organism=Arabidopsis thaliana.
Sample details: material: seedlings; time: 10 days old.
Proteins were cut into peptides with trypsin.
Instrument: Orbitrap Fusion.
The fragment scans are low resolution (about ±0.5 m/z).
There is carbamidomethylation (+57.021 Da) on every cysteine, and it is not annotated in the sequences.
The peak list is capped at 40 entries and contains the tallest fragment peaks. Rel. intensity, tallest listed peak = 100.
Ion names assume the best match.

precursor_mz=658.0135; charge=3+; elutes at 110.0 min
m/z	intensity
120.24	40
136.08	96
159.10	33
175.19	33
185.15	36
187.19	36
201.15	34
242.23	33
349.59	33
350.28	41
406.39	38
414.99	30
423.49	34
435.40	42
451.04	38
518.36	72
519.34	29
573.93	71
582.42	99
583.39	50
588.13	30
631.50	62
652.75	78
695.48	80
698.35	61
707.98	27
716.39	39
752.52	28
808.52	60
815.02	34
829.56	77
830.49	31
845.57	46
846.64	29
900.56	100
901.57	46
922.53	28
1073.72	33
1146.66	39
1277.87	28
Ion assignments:
y1	175.19
y3	435.40
y4	582.42
y5	695.48
y6	808.52
b6	716.39
b7	829.56
b8	900.56
b8++	451.04
b11	1277.87
F immonium	120.24
Y immonium	136.08
y4 M+1	583.39
b7 M+1	830.49
b8 M+1	901.57
Top hit: RDDLESLAYTLIFLM(ox)R, probability 99%
Mods: oxidation on M15; Elemental formula: C88H142N22O27S; Calculated mass: 1971.0135 Da; Mass error: +2.6 ppm; Share of listed intensity explained: 46%